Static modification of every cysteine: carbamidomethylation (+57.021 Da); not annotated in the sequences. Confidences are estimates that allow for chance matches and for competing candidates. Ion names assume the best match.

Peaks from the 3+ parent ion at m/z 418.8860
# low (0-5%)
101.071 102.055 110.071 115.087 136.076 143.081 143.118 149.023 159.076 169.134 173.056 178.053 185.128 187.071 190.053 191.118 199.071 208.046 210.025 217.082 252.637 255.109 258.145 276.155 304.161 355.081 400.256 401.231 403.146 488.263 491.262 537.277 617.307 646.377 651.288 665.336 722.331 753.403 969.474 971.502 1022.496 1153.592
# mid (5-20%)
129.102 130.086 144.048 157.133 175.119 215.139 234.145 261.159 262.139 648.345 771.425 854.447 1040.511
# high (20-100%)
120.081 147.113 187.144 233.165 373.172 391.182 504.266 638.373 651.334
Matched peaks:
| m/z | ion |
|---|---|
| 147.113 | y1 +K |
| 638.373 | y5 |
| 753.403 | y6 +D |
| 854.447 | y7 +T |
| 969.474 | y8 +D |
| 1040.511 | y9 +A |
| 1153.592 | y10 +L |
| 215.139 | b2 +TL |
| 129.102 | y1-H2O |
| 130.086 | y1-NH3 |
| 1022.496 | y9-H2O |
| 187.144 | a2 |
| 110.071 | imm(H) |
Best candidate: TLADTDPTHRK
Conf.: 99%
Modified residues: none; Theoretical neutral mass: 1253.6364 Da; Precursor mass error: -0.2 ppm; Explained intensity: 20%; Backbone bonds with an ion: 7 of 10; Measured neutral mass: 1253.636 Da; Order taken from the database: P7-R10

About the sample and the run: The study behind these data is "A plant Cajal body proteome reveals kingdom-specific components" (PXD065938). The sample was taken from Nicotiana benthamiana. Sample conditions: material: leaf nuclear fractions and isolated Cajal bodies; extract: fluorescence-activated sorted nuclei and particles, crosslink reversed; method: label-free, Orbitrap Exploris 480, top20 HCD; pooled peak list. The proteins underwent trypsin digestion. Peaks come from MaxQuant's processed lists, in which most multiply charged fragments are given as 1+.